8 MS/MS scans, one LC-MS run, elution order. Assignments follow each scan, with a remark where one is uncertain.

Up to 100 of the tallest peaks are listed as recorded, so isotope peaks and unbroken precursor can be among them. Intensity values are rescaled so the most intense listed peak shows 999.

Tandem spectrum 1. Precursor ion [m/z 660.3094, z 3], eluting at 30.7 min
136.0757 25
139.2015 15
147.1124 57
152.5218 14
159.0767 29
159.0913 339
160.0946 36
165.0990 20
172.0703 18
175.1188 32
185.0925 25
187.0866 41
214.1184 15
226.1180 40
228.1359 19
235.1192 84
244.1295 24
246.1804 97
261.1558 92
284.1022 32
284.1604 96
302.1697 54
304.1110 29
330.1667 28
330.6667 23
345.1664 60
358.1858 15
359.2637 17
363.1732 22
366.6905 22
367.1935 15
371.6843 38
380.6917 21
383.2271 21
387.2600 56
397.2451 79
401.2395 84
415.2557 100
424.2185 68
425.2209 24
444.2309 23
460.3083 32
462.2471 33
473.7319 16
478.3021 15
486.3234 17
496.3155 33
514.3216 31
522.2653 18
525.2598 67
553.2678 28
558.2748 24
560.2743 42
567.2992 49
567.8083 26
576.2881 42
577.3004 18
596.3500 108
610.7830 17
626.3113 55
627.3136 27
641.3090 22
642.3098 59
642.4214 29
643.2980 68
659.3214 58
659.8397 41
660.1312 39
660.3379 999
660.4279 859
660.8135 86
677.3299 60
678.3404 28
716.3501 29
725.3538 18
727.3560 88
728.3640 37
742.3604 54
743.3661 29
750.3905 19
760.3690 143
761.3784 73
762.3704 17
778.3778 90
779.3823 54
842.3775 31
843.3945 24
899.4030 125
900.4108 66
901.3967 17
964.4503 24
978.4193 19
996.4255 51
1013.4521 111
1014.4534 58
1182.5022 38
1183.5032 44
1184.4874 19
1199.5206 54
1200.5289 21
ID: HPQVNTTWNGDTTTYNK isolated at M+2 (prob. 99%)
Modified residues: none
Share of listed intensity explained: 38%
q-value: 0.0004
Measured neutral mass: 1977.906 Da (M+2 peak)
Peak labels: 136.0757 is immonium Y, 147.1124 is y1, 159.0913 is immonium W, 160.0946 is immonium W iso1, 172.0703 is NG internal, 214.1184 is VN internal, 226.1180 is PQ internal, 235.1192 is b2, 244.1295 is y2-NH3, 261.1558 is y2, 330.1667 is b6-H2O^2+, 330.6667 is b6-H2O^2+ iso1, 345.1664 is b3-H2O, 363.1732 is b3, 380.6917 is b7-H2O^2+, 424.2185 is y3, 425.2209 is y3 iso1, 444.2309 is b4-H2O, 462.2471 is b4, 473.7319 is b8-H2O^2+, 525.2598 is y4, 558.2748 is b5-H2O, 576.2881 is b5, 626.3113 is y5, 627.3136 is y5 iso1, 677.3299 is b6, 727.3560 is y6, 728.3640 is y6 iso1, 760.3690 is b7-H2O, 761.3784 is b7-H2O iso1, 778.3778 is b7, 779.3823 is b7 iso1, 842.3775 is y7, 899.4030 is y8, 900.4108 is y8 iso1, 964.4503 is b8, 996.4255 is y9-NH3, 1013.4521 is y9, 1014.4534 is y9 iso1, 1182.5022 is y10-NH3, 1183.5032 is y10-NH3 iso1, 1199.5206 is y10, 1200.5289 is y10 iso1

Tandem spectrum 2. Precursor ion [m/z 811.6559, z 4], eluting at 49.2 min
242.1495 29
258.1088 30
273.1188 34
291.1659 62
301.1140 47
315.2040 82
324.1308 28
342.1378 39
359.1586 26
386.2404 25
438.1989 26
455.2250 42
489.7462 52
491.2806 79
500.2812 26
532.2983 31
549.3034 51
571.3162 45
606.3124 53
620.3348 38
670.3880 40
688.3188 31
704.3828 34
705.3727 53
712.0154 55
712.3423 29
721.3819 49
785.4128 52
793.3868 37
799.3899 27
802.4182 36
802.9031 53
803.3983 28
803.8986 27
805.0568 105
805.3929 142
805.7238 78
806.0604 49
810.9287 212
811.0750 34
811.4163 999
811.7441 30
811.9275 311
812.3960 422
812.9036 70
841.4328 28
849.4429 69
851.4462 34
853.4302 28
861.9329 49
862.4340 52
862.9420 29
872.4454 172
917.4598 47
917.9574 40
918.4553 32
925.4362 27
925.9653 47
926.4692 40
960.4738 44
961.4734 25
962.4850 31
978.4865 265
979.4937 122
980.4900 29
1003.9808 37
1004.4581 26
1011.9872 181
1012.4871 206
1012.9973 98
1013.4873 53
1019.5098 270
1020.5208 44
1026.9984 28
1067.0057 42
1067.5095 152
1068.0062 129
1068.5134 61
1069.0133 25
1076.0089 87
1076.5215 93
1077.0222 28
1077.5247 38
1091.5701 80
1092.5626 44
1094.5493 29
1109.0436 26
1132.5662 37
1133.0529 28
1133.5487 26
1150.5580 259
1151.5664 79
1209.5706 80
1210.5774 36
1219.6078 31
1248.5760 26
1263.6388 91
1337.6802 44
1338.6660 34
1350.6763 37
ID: KSLGYATQEIQGDQVNTAKDQNFVN[+0.9840]SLSGK isolated at M+2 (prob. 75%); else KSLGYATQEIQGDQVNTAKDQN[+0.9840]FVNSLSGK isolated at M+2 (prob. 10%)
Measured neutral mass: 3242.594 Da (M+2 peak)
Peak labels for the first candidate: 242.1495 is IQ internal, 258.1088 is QE internal, 291.1659 is y3, 301.1140 is QGD internal, 386.2404 is b4, 489.7462 is b9^2+, 491.2806 is y5, 549.3034 is b5, 606.3124 is y6, 620.3348 is b6, 705.3727 is y7, 721.3819 is b7, 849.4429 is b8, 853.4302 is y16-NH3^2+, 861.9329 is y16^2+, 862.4340 is y16^2+ iso1, 862.9420 is y16^2+ iso2, 917.4598 is b17^2+, 917.9574 is b17^2+ iso1, 918.4553 is b17^2+ iso2, 925.9653 is y17^2+, 926.4692 is y17^2+ iso1, 960.4738 is b9-H2O, 961.4734 is b9-H2O iso1, 962.4850 is b9-H2O iso2, 978.4865 is b9, 979.4937 is b9 iso1, 980.4900 is b9 iso2, 1011.9872 is y19^2+, 1012.4871 is y19^2+ iso1, 1012.9973 is y19^2+ iso2, 1067.0057 is y20-H2O^2+, 1067.5095 is y20-NH3^2+, 1068.0062 is y20-NH3^2+ iso1, 1068.5134 is y20-NH3^2+ iso2, 1069.0133 is y20-NH3^2+ iso3, 1076.0089 is y20^2+, 1091.5701 is b10, 1094.5493 is y10, 1132.5662 is y21^2+, 1209.5706 is y11, 1210.5774 is y11 iso1, 1219.6078 is b11, 1337.6802 is y12, 1338.6660 is y25-NH3^2+

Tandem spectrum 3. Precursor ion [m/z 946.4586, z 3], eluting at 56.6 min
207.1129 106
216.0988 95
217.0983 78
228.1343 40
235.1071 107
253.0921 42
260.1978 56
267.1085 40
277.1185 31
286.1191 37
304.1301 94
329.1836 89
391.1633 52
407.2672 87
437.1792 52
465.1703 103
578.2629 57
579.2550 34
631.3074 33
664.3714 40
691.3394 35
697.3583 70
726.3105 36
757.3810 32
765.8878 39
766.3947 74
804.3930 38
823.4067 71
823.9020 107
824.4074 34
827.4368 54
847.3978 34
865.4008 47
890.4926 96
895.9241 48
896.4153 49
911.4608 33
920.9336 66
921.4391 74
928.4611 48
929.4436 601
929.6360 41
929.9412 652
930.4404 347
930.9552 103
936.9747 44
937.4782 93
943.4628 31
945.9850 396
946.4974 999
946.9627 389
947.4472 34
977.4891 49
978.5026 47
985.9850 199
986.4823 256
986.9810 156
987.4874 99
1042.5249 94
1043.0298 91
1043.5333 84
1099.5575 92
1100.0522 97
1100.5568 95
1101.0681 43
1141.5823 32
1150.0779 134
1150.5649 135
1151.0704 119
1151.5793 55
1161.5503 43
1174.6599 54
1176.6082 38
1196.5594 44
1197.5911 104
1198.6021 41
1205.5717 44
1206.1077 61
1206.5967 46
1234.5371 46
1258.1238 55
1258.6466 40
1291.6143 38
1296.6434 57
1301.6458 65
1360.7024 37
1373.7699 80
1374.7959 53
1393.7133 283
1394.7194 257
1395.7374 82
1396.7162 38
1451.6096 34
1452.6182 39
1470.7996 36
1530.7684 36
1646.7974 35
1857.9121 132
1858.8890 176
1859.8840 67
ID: FSSSQTNLLPDDHPVNQQYQEFLK isolated at M+2 (prob. 99%)
Modified residues: none
Share of listed intensity explained: 58%
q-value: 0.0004
Measured neutral mass: 2836.354 Da (M+2 peak)
Peak labels: 207.1129 is a2, 216.0988 is SQ internal, 217.0983 is b2-H2O, 228.1343 is NL internal, 235.1071 is b2, 253.0921 is DH internal, 260.1978 is y2, 277.1185 is EF internal, 304.1301 is b3-H2O, 329.1836 is TNL internal, 391.1633 is b4-H2O, 407.2672 is y3, 465.1703 is PDDH internal, 664.3714 is y5, 697.3583 is y11^2+, 757.3810 is y12-NH3^2+, 765.8878 is y12^2+, 766.3947 is y12^2+ iso1, 823.4067 is y13^2+, 823.9020 is y13^2+ iso1, 824.4074 is y13^2+ iso2, 827.4368 is y6, 847.3978 is b8-H2O, 865.4008 is b8, 920.9336 is y15-NH3^2+, 921.4391 is y15-NH3^2+ iso1, 929.4436 is y15^2+, 929.9412 is y15^2+ iso1, 930.4404 is y15^2+ iso2, 937.4782 is y7-H2O, 977.4891 is y16-NH3^2+, 985.9850 is y16^2+, 986.4823 is y16^2+ iso1, 986.9810 is y16^2+ iso2, 987.4874 is y16^2+ iso3, 1042.5249 is y17^2+, 1043.0298 is y17^2+ iso1, 1043.5333 is y17^2+ iso2, 1099.5575 is y18^2+, 1100.0522 is y18^2+ iso1, 1100.5568 is y18^2+ iso2, 1101.0681 is y18^2+ iso3, 1141.5823 is y19-NH3^2+, 1150.0779 is y19^2+, 1197.5911 is y9, 1198.6021 is y9 iso1, 1205.5717 is y20-NH3^2+, 1296.6434 is y10, 1393.7133 is y11, 1394.7194 is y11 iso1, 1530.7684 is y12, 1857.9121 is y15

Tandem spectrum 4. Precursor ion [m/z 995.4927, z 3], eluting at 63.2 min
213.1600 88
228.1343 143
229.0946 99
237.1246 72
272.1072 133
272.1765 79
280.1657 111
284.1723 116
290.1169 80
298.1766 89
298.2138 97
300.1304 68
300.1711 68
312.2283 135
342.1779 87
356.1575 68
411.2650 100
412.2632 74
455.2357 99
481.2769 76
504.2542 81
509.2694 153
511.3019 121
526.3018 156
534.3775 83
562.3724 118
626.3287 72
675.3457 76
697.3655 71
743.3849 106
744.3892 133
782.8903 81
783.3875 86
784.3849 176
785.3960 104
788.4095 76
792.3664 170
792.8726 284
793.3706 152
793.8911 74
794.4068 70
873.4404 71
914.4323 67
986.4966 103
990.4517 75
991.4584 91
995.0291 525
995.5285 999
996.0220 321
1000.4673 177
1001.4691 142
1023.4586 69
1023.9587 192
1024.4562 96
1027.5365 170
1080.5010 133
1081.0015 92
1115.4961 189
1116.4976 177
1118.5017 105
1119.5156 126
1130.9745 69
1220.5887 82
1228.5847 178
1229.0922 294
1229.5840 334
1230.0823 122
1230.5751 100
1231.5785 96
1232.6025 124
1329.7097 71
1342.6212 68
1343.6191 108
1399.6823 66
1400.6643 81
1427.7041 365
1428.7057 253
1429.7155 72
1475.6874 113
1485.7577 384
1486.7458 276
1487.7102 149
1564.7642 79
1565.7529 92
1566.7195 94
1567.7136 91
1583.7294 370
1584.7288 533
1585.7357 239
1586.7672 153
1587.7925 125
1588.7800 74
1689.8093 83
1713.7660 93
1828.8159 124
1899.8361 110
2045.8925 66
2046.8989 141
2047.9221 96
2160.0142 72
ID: ALINNPSIIFADEPSGN[+0.9840]LDSESADNLHK isolated at M+2 (prob. 85%)
Modified residues: deamidation on N17
Share of listed intensity explained: 41%
Source protein: Lipoprotein-releasing system ATP-binding protein (SAMN05192540_2915, A0A1H4RNB3)
Measured neutral mass: 2983.456 Da (M+2 peak)
Peak labels: 280.1657 is PSI-H2O internal, 284.1723 is y2, 298.1766 is PSI internal, 298.2138 is b3, 342.1779 is INN internal, 411.2650 is PSII internal, 412.2632 is b4, 509.2694 is b5-NH3, 511.3019 is y4, 526.3018 is b5, 626.3287 is y5, 697.3655 is y6, 784.3849 is y7, 792.8726 is y15^2+, 793.3706 is y15^2+ iso1, 1000.4673 is y9, 1001.4691 is y9 iso1, 1023.9587 is y19^2+, 1024.4562 is y19^2+ iso1, 1080.5010 is y20^2+, 1081.0015 is y20^2+ iso1, 1115.4961 is y10, 1116.4976 is y10 iso1, 1220.5887 is y23-NH3^2+, 1228.5847 is y11, 1229.0922 is y23^2+, 1229.5840 is y23^2+ iso1, 1230.0823 is y23^2+ iso2, 1230.5751 is y23^2+ iso3, 1343.6191 is y12, 1399.6823 is y26^2+, 1400.6643 is y13, 1566.7195 is y15-H2O, 1567.7136 is y15-H2O iso1, 1584.7288 is y15, 1585.7357 is y15 iso1, 1713.7660 is y16, 1828.8159 is y17, 1899.8361 is y18, 2046.8989 is y19, 2160.0142 is y20

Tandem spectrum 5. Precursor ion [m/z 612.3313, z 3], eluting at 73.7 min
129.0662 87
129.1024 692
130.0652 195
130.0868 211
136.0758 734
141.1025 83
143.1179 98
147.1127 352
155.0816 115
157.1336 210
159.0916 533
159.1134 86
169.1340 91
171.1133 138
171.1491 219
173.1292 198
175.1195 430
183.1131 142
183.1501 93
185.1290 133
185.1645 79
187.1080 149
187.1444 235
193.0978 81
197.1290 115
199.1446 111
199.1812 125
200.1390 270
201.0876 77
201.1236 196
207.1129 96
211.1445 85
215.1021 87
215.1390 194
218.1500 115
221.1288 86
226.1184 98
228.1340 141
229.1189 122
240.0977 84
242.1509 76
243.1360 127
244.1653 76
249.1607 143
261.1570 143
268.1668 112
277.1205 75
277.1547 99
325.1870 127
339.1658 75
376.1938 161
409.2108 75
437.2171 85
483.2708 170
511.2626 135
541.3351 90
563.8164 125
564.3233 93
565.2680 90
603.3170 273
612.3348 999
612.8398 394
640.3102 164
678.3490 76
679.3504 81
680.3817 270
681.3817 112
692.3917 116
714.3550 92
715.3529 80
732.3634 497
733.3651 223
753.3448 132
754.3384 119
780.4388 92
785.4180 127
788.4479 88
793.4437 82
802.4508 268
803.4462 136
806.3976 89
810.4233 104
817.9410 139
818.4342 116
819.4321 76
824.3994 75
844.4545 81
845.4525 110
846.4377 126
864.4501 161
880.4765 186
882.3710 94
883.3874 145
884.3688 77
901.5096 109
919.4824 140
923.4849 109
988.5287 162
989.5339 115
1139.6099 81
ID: KGEIIFNWIENISNR isolated at M+2 (prob. 99%)
Modified residues: none
Share of listed intensity explained: 20%
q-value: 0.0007
Measured neutral mass: 1833.972 Da (M+2 peak)
Peak labels: 159.0916 is immonium W, 175.1195 is y1, 376.1938 is y3, 541.3351 is b5, 603.3170 is y5, 714.3550 is y6-H2O, 715.3529 is y6-H2O iso1, 732.3634 is y6, 733.3651 is y6 iso1, 785.4180 is b7-NH3, 802.4508 is b7, 845.4525 is y7, 988.5287 is b8, 989.5339 is b8 iso1

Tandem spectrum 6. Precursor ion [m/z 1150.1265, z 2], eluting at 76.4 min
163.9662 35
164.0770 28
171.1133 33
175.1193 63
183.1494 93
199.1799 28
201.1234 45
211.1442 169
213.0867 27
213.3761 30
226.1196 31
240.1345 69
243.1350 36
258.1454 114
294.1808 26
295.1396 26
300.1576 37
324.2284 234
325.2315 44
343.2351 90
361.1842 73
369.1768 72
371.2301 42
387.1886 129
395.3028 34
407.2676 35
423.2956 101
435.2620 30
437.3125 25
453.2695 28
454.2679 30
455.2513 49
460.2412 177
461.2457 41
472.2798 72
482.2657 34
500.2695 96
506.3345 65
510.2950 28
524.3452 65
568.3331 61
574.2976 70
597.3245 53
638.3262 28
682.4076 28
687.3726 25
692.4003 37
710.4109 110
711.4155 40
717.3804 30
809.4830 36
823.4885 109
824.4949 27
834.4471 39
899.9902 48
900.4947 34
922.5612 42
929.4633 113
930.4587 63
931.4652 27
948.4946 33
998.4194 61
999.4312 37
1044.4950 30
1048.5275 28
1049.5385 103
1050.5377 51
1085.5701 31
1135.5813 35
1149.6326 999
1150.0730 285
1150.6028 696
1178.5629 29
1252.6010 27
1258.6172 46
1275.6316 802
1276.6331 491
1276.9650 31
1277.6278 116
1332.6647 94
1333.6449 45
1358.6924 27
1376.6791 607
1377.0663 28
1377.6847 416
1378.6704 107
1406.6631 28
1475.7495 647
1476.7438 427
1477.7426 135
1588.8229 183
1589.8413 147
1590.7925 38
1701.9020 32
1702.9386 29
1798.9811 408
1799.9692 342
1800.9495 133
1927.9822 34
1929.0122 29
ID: LSGLEPLIVTPETNFINVGER isolated at M+1 (prob. 99%)
Modified residues: none
Share of listed intensity explained: 64%
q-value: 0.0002
Measured neutral mass: 2298.238 Da (M+1 peak)
Peak labels: 171.1133 is GL internal, 175.1193 is y1, 183.1494 is PL-CO internal, 201.1234 is b2, 211.1442 is PL internal, 240.1345 is b3-H2O, 243.1350 is LE internal, 258.1454 is b3, 300.1576 is GLE internal, 324.2284 is PLI internal, 325.2315 is PLI internal iso1, 343.2351 is a4, 361.1842 is y3, 371.2301 is b4, 387.1886 is SGLE internal, 423.2956 is PLIV internal, 453.2695 is LEPL internal, 472.2798 is a5, 482.2657 is b5-H2O, 500.2695 is b5, 524.3452 is PLIVT internal, 574.2976 is y5, 597.3245 is b6, 638.3262 is y11^2+, 687.3726 is y6, 692.4003 is b7-H2O, 710.4109 is b7, 711.4155 is b7 iso1, 823.4885 is b8, 824.4949 is b8 iso1, 834.4471 is y7, 899.9902 is y16^2+, 900.4947 is y16^2+ iso1, 922.5612 is b9, 948.4946 is y8, 1049.5385 is y9, 1050.5377 is y9 iso1, 1178.5629 is y10, 1258.6172 is y11-NH3, 1275.6316 is y11, 1276.6331 is y11 iso1, 1277.6278 is y11 iso2, 1358.6924 is y12-H2O, 1376.6791 is y12, 1377.6847 is y12 iso1, 1475.7495 is y13, 1476.7438 is y13 iso1, 1477.7426 is y13 iso2, 1588.8229 is y14, 1701.9020 is y15, 1798.9811 is y16, 1799.9692 is y16 iso1, 1927.9822 is y17

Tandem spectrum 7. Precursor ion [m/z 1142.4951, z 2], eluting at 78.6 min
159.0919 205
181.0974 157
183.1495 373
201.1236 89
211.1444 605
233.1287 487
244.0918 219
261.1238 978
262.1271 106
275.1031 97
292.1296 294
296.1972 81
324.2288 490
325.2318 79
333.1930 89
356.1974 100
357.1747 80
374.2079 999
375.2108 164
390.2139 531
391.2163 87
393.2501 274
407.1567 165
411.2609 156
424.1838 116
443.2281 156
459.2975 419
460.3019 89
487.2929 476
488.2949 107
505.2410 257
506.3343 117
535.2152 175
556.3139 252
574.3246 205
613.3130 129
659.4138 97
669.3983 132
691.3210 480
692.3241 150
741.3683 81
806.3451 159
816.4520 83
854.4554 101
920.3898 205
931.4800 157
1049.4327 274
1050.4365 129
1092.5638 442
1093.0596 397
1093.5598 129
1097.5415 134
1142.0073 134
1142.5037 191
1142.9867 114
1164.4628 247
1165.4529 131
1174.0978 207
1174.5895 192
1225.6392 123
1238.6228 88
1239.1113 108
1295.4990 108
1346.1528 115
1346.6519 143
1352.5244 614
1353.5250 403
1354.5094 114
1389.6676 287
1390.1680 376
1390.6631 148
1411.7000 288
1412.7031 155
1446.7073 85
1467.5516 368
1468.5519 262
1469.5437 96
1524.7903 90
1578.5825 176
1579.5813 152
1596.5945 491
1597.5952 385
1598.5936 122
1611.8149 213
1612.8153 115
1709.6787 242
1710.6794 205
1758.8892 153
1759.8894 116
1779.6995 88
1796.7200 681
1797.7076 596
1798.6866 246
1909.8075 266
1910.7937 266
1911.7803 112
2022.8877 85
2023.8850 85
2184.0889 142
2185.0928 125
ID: YPIISIEDGMDENDWDGWK isolated at M+1 (prob. 99%)
Modified residues: none
Share of listed intensity explained: 65%
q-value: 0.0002
Measured neutral mass: 2282.976 Da (M+1 peak)
Peak labels: 159.0919 is immonium W, 183.1495 is PI-CO internal, 201.1236 is IS internal, 211.1444 is PI internal, 233.1287 is a2, 244.0918 is EN internal, 261.1238 is b2, 262.1271 is b2 iso1, 324.2288 is PII internal, 325.2318 is PII internal iso1, 333.1930 is y2, 356.1974 is b3-H2O, 374.2079 is b3, 375.2108 is b3 iso1, 390.2139 is y3, 391.2163 is y3 iso1, 411.2609 is PIIS internal, 459.2975 is a4, 460.3019 is a4 iso1, 487.2929 is b4, 488.2949 is b4 iso1, 505.2410 is y4, 556.3139 is b5-H2O, 574.3246 is b5, 669.3983 is b6-H2O, 691.3210 is y5, 692.3241 is y5 iso1, 806.3451 is y6, 816.4520 is b7, 920.3898 is y7, 931.4800 is b8, 1049.4327 is y8, 1050.4365 is y8 iso1, 1142.0073 is parent^2+, 1142.5037 is parent^2+ iso1, 1164.4628 is y9, 1295.4990 is y10, 1352.5244 is y11, 1353.5250 is y11 iso1, 1467.5516 is y12, 1468.5519 is y12 iso1, 1469.5437 is y12 iso2, 1578.5825 is y13-H2O, 1579.5813 is y13-H2O iso1, 1596.5945 is y13, 1597.5952 is y13 iso1, 1598.5936 is y13 iso2, 1709.6787 is y14, 1710.6794 is y14 iso1, 1779.6995 is y15-NH3, 1796.7200 is y15, 1909.8075 is y16, 2022.8877 is y17, 2023.8850 is y17 iso1

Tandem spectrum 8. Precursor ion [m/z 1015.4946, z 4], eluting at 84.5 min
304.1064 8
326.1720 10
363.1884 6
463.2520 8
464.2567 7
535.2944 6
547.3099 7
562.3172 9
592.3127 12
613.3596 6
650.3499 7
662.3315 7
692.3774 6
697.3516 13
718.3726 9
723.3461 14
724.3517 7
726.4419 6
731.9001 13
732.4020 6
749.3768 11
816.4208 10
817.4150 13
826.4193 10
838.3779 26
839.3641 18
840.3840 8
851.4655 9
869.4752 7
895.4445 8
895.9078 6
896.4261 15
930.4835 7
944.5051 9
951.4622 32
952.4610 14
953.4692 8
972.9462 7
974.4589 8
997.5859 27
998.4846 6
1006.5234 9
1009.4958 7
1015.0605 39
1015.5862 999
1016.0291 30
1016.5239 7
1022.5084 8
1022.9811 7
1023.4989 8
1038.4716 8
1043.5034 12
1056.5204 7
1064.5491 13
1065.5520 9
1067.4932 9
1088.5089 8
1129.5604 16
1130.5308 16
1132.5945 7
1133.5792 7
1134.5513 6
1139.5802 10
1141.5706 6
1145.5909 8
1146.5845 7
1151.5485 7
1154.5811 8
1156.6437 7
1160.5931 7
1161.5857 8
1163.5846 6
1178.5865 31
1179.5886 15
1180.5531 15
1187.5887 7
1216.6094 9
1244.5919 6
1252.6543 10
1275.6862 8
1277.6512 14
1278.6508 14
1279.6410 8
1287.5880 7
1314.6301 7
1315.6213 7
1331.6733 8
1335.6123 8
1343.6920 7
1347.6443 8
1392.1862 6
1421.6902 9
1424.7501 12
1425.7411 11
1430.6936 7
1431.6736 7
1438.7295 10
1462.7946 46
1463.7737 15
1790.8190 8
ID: VLGTNYDGSNHGVFTNNPGVLTNDFFVNLLDMGTTWK isolated at M+1 (prob. 75%); else VLGTNYDGSNHGVFTNNPGVLTN[+0.9840]DFFVNLLDMGTTWK (prob. 15%)
The 1 Da shift has two readings: isotope or deamidation.
Measured neutral mass: 4057.949 Da (M+1 peak)
Peak labels for the first candidate: 535.2944 is y4, 592.3127 is y5, 723.3461 is y6, 724.3517 is y6 iso1, 838.3779 is y7, 895.9078 is b17^2+, 951.4622 is y8, 952.4610 is y8 iso1, 953.4692 is y8 iso2, 972.9462 is b19^2+, 1064.5491 is y9, 1065.5520 is y9 iso1, 1129.5604 is b22^2+, 1134.5513 is y20^2+, 1160.5931 is y10-H2O, 1161.5857 is y10-NH3, 1178.5865 is y10, 1179.5886 is y10 iso1, 1277.6512 is y11, 1278.6508 is y11 iso1, 1314.6301 is b13, 1424.7501 is y12, 1425.7411 is y12 iso1, 1431.6736 is b27-H2O^2+, 1790.8190 is b17

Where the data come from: The sample was obtained from Maribacter sp. MAR_2009_72. Cells pelleted, bead-beating lysis, short SDS-PAGE run, in-gel trypsin digestion, C18 desalting; EASY-nLC 1200 with self-packed C18 column, 85 min gradient, Q Exactive HF data-dependent top 15 acquisition, label-free quantification. Experimental condition: strain: MAR_2009_72 (DSM 29384); material: cells; medium: HaHa_100V with 0.3 g/L casamino acids; treatment: galactose; dose: 2 g/L; time: harvest at OD600 0.25. Cleaved with trypsin. MS2 spectra: HCD, acquired on Q Exactive HF.